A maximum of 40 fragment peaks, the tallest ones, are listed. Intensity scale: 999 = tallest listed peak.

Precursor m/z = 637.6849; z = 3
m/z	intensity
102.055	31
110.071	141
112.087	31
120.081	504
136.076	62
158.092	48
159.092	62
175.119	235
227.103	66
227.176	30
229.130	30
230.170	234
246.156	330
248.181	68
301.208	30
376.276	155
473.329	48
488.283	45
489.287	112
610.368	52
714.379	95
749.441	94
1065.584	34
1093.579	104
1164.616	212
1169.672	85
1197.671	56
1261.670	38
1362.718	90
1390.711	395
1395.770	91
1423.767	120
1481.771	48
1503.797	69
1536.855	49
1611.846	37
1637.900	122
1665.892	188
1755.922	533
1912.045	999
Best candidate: [TMT6plex]-ATSFLLALEPELEAR, carrying a sodium ion in place of a proton (+21.982 Da) at an undetermined site, 0.90
Protein: Dolichyl-diphosphooligosaccharide--protein glycosyltransferase subunit 1 (RPN1, P04843)
Observed mass: 1910.033 Da
Peak labels: 102.055 is imm(E), 112.087 is imm(R-NH3), 120.081 is imm(F), 158.092 is y1-NH3, 175.119 is y1, 229.130 is y2-NH3, 230.170 is whole tag, 246.156 is y2, 301.208 is b1, 488.283 is y4, 489.287 is b3, 714.379 is y6, 749.441 is b5, 1169.672 is a9, 1197.671 is b9, 1395.770 is a11, 1423.767 is b11, 1536.855 is b12, 1637.900 is a13, 1665.892 is b13

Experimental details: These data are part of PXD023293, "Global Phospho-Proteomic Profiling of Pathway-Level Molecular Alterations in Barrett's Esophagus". Organism: Homo sapiens. Sample conditions: material: esophageal biopsy; multiplexed: Barrett's esophagus, paired adjacent normal and non-Barrett's control biopsies. Protease for the digest: trypsin. Spectra from Q Exactive HF-X. Note that fragments of known charge are reported as if singly charged.